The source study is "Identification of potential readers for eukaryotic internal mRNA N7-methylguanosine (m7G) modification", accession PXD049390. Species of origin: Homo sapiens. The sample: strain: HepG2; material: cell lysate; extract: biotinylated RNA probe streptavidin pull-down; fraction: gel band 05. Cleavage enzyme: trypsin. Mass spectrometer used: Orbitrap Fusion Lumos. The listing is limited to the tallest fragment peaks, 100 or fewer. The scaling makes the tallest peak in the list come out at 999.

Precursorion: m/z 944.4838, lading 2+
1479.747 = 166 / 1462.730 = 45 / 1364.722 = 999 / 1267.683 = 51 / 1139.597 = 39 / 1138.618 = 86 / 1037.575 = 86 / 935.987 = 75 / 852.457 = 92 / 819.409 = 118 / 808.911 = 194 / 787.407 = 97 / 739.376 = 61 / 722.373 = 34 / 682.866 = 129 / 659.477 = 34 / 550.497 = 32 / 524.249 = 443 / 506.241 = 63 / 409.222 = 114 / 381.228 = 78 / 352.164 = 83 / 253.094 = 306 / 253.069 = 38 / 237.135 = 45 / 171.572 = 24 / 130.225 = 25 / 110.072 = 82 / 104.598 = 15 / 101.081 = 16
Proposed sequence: ATVHDPETGKLTTAQYR
ID confidence: almost certain, 99%
Molecular formula: C81H130N24O28
Calculated mass: 1886.9486 Da
Explained intensity: 87%
Bond coverage: 8 of 16
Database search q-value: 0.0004
Stretches of unproven order: A1-V3, G9-K10, T12-R17
Ions assigned: Imm-H = 110.072; int. VH = 237.135; int. HD = 253.094; int. VHD = 352.164; a4 = 381.228; b4 = 409.222; b5-H2O = 506.241; b5 = 524.249; y12²⁺ = 682.866; y6 = 739.376; y14²⁺ = 808.911; y7 = 852.457; parent-NH3²⁺ = 935.987; y9 = 1037.575; y10 = 1138.618; y11 = 1267.683; y12 = 1364.722; y13-NH3 = 1462.730; y13 = 1479.747